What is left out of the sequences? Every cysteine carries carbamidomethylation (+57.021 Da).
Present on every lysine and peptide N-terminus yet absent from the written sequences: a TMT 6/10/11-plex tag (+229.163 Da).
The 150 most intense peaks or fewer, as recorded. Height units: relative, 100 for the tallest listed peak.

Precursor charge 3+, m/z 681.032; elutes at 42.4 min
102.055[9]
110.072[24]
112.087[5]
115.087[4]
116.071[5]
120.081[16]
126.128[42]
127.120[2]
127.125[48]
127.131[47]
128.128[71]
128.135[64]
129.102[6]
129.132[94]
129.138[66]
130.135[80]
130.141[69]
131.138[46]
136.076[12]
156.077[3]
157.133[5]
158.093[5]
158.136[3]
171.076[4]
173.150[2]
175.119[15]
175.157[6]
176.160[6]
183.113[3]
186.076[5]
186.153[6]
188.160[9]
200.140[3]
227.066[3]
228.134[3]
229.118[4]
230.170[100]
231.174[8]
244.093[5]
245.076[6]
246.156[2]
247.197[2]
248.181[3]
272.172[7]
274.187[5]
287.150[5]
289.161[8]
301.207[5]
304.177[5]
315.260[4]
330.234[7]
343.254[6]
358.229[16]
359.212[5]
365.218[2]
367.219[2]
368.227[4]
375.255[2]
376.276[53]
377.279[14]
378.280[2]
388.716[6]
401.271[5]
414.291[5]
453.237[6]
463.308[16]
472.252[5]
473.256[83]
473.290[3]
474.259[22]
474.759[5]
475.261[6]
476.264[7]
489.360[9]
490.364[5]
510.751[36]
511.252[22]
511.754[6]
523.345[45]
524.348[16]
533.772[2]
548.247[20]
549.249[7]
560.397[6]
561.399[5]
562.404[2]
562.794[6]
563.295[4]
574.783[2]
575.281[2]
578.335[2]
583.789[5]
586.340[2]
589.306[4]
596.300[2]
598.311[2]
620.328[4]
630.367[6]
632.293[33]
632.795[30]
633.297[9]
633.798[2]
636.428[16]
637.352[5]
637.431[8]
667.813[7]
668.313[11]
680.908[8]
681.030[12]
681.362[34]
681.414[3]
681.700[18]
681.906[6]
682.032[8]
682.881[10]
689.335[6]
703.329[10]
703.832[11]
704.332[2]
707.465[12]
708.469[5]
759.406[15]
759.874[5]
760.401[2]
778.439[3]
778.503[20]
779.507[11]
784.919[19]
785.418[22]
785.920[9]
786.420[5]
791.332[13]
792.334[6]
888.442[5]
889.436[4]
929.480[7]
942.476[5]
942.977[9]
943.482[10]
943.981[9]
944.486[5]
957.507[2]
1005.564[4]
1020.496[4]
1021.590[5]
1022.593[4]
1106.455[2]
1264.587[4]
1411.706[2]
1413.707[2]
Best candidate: QDFREDQDAAIFK
Confidence: near certain, 99%
Calculated monoisotopic mass: 2040.0682 Da | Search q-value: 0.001 | Neutral mass: 2040.074 Da | Order not fixed by the main ion series: none
Fragment assignments: 102.055 -> immonium E; 112.087 -> immonium R-NH3; 120.081 -> immonium F; 126.128 -> reporter; 127.120 -> reporter; 127.125 -> reporter; 127.131 -> reporter; 128.128 -> reporter; 128.135 -> reporter; 129.132 -> reporter; 129.138 -> reporter; 130.135 -> reporter; 130.141 -> reporter; 131.138 -> reporter; 227.066 -> internal ED-H2O; 230.170 -> intact tag; 231.174 -> intact tag M+1; 244.093 -> internal DQ; 245.076 -> internal ED; 304.177 -> internal FR; 330.234 -> a1; 358.229 -> b1; 376.276 -> y1; 377.279 -> y1 M+1; 378.280 -> y1 M+2; 388.716 -> b4(2+); 453.237 -> b5(2+); 473.256 -> b2; 474.259 -> b2 M+1; 475.261 -> b2 M+2; 510.751 -> b6(2+); 511.252 -> b6(2+) M+1; 511.754 -> b6(2+) M+2; 523.345 -> y2; 524.348 -> y2 M+1; 548.247 -> internal DFRE; 549.249 -> internal DFRE M+1; 574.783 -> b7(2+); 575.281 -> b7(2+) M+1; 620.328 -> b3; 632.293 -> b8(2+); 632.795 -> b8(2+) M+1; 633.297 -> b8(2+) M+2; 633.798 -> b8(2+) M+3; 636.428 -> y3; 637.431 -> y3 M+1; 667.813 -> b9(2+); 681.030 -> prec(3+); 703.329 -> b10(2+); 703.832 -> b10(2+) M+1; 704.332 -> b10(2+) M+2; 707.465 -> y4; 708.469 -> y4 M+1; 759.406 -> b4-NH3; 759.874 -> b11(2+); 778.503 -> y5; 779.507 -> y5 M+1; 784.919 -> y11(2+); 785.418 -> y11(2+) M+1; 785.920 -> y11(2+) M+2; 786.420 -> y11(2+) M+3; 888.442 -> b5-NH3; 1020.496 -> b6; 1021.590 -> y7; 1022.593 -> y7 M+1

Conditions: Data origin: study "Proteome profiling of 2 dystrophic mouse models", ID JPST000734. The sample material stems from Mus musculus. The sample: strain: C57BL/6 background; material: tibialis anterior muscle; health: mixed: healthy and Duchenne muscular dystrophy models; time: 16 weeks of age; multiplexed genotypes: wild type, mdx, mdx52 (3 mice each); fraction: IEF fraction 26. Digestion enzyme: trypsin. Setup: Q Exactive, HCD.